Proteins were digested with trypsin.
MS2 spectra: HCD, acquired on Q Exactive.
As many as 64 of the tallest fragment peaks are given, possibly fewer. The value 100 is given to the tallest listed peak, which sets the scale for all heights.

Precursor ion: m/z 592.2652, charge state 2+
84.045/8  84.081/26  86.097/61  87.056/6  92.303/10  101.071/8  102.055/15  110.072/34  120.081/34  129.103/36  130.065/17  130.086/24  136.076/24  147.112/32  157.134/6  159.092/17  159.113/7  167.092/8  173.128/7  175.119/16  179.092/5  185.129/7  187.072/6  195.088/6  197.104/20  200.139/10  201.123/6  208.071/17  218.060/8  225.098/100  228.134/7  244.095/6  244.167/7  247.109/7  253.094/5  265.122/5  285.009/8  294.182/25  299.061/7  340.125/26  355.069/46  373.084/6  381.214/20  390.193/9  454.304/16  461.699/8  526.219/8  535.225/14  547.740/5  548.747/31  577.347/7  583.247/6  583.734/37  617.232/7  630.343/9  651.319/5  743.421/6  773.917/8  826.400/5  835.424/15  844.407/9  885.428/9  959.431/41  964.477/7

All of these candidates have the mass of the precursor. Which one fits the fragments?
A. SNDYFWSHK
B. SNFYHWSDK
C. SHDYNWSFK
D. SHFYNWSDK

C (SHDYNWSFK). Match counts for b and y ions: 2 for A, 3 for B, 9 for C and 6 for D.

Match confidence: 99%
Interpreted peaks: 147.112 y1 +K, 294.182 y2 +F, 381.214 y3 +S, 844.407 y6 +YNW, 959.431 y7 +D, 548.747 y8^2 +H, 225.098 b2 +SH, 340.125 b3 +D, 617.232 b5 +YN, 129.103 y1-H2O, 130.086 y1-NH3, 197.104 a2, 253.094 int HD, 84.081 Imm-K-NH3, 87.056 Imm-N, 110.072 Imm-H, 120.081 Imm-F, 136.076 Imm-Y, 159.092 Imm-W